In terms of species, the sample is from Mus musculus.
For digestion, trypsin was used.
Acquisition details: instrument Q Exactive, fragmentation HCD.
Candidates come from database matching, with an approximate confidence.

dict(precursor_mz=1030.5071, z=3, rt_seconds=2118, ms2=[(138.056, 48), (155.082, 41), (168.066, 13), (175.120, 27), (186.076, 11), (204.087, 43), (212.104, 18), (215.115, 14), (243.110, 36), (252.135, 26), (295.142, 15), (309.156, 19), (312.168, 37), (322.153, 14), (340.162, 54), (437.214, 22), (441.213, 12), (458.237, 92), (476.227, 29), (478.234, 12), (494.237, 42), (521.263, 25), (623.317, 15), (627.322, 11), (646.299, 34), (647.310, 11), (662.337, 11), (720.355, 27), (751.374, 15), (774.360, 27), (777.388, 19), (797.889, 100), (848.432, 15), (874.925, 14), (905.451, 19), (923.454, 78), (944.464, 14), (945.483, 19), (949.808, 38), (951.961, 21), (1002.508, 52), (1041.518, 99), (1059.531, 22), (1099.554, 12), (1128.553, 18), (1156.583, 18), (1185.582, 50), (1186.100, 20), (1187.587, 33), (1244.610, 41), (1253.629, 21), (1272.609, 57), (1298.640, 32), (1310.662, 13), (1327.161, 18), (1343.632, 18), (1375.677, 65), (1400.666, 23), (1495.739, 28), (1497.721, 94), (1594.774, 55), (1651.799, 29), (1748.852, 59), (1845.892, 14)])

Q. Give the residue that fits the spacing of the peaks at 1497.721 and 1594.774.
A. gap=97.053; residue=proline (P); residue mass=97.053

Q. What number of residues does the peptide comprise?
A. Peptide length = 36 residues.

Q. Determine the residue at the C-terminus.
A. Arginine, written R.

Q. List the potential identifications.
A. GGAGPPGPEGGKGPAGPPGPPGASGSPGLQGMPGER
Match probability: 0.99

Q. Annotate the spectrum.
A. [(155.082, "GP internal"), (175.120, "y1"), (215.115, "a4"), (243.110, "b4"), (252.135, "GPP internal"), (295.142, "y5 2+"), (309.156, "GPPG internal"), (312.168, "a5"), (322.153, "b5-H2O"), (340.162, "b5"), (437.214, "b6"), (441.213, "y4-NH3"), (458.237, "y4"), (476.227, "b7-H2O"), (478.234, "PPGPE internal"), (494.237, "b7"), (521.263, "y10 2+"), (646.299, "y6"), (662.337, "b17-H2O 2+"), (774.360, "y7"), (797.889, "y17 2+"), (874.925, "y19 2+"), (923.454, "y20 2+"), (944.464, "y9"), (951.961, "y21 2+"), (1041.518, "y10"), (1128.553, "y11"), (1185.582, "y12"), (1187.587, "b15"), (1244.610, "b16"), (1272.609, "y13"), (1298.640, "y29 2+"), (1327.161, "y30 2+"), (1343.632, "y14"), (1375.677, "y31 2+"), (1400.666, "y15"), (1495.739, "b19"), (1497.721, "y16"), (1594.774, "y17"), (1651.799, "y18"), (1748.852, "y19"), (1845.892, "y20")]

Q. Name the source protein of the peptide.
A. Collagen alpha-1(III) chain (Col3a1, P08121), residues 695 to 730.